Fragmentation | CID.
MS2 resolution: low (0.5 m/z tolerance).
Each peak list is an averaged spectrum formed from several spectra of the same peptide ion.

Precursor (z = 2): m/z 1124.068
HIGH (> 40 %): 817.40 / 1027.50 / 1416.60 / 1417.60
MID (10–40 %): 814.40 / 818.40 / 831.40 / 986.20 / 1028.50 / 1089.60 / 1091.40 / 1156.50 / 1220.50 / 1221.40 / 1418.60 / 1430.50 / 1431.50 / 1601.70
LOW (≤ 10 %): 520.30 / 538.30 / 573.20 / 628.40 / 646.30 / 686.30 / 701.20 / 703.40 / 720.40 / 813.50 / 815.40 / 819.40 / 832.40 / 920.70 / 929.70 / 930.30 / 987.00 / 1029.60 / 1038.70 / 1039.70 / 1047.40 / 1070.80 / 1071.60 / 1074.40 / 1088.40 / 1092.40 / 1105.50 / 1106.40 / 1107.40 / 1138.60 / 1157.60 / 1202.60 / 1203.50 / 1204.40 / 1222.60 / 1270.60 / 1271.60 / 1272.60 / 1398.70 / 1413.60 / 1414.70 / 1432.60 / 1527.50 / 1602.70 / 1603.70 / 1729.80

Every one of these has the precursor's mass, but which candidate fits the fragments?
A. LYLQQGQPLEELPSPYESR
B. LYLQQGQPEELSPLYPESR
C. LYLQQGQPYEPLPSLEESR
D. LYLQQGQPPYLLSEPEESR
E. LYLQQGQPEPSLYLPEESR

C - LYLQQGQPYEPLPSLEESR. Number of matched b and y ions: 8 for A, 8 for B, 18 for C, 11 for D and 9 for E.

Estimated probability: 99%
What each peak is: y4 = 520.30, b5-H2O = 628.40, b5 = 646.30, b6-NH3 = 686.30, b6 = 703.40, y6 = 720.40, b7-NH3 = 814.40, b7-NH3 isotope = 815.40, y7 = 817.40, y7 isotope = 818.40, b7 = 831.40, b7 isotope = 832.40, y8 = 930.30, y17 2+ = 986.20, y9 = 1027.50, y9 isotope = 1028.50, b9-NH3 = 1074.40, b9 = 1091.40, b9 isotope = 1092.40, y10-H2O = 1138.60, y10 = 1156.50, y10 isotope = 1157.60, b10-H2O = 1202.60, b10-NH3 = 1203.50, b10-NH3 isotope = 1204.40, b10 = 1220.50, b10 isotope = 1221.40, y12-H2O = 1398.70, b12-NH3 = 1413.60, b12-NH3 isotope = 1414.70, y12 = 1416.60, y12 isotope = 1417.60, y14 = 1601.70, y14 isotope = 1602.70, y15 = 1729.80